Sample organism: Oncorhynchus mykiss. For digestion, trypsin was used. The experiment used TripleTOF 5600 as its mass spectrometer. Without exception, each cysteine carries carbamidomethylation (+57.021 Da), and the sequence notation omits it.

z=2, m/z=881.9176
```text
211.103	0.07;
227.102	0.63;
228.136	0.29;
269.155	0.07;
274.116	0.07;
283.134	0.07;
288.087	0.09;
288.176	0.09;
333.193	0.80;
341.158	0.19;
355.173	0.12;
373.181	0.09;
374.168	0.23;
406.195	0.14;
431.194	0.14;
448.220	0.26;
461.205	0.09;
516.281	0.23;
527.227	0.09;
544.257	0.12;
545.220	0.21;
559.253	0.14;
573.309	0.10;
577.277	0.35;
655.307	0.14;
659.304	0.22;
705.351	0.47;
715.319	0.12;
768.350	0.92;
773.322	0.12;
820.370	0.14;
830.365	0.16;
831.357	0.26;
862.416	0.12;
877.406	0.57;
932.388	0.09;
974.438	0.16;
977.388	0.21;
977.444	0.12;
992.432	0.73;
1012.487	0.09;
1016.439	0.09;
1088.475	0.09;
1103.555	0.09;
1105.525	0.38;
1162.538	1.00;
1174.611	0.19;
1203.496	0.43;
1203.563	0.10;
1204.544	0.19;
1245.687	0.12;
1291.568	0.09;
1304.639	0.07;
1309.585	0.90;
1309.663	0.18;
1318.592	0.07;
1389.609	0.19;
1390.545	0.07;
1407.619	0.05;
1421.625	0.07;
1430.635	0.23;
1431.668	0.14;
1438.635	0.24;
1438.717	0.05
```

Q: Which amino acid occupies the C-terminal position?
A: K, that is, lysine.

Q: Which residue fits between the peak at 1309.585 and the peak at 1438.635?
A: The spacing of 129.050 matches glutamate (E), whose residue mass is 129.043.

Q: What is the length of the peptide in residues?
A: It has 15 residues.

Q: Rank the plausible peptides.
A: LNPEFGLDGDKEDWK (prob. 99%)

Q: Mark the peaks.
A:
* 227.102 = int(PE)
* 228.136 = b2+
* 333.193 = y2+
* 374.168 = int(PEF)
* 431.194 = y3-NH3+
* 448.220 = y3+
* 544.257 = y9-H2O++
* 559.253 = y4-H2O+
* 655.307 = y11++
* 659.304 = int(PEFGLD)
* 705.351 = y5+
* 768.350 = y13++
* 820.370 = y6+
* 877.406 = y7+
* 974.438 = y8-H2O+
* 992.432 = y8+
* 1088.475 = y9-NH3+
* 1105.525 = y9+
* 1162.538 = y10+
* 1309.585 = y11+
* 1421.625 = y12-NH3+
* 1430.635 = b13+
* 1438.635 = y12+

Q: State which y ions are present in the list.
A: y2, y3, y5, y6, y7, y8, y9, y10, y11, y12 and y13.

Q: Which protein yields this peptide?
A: L-lactate dehydrogenase (LOC110500268, A0A8C7P9J8), residues 227 to 241 (shared; other genes: 3).

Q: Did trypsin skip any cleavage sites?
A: 1 in total, after K11.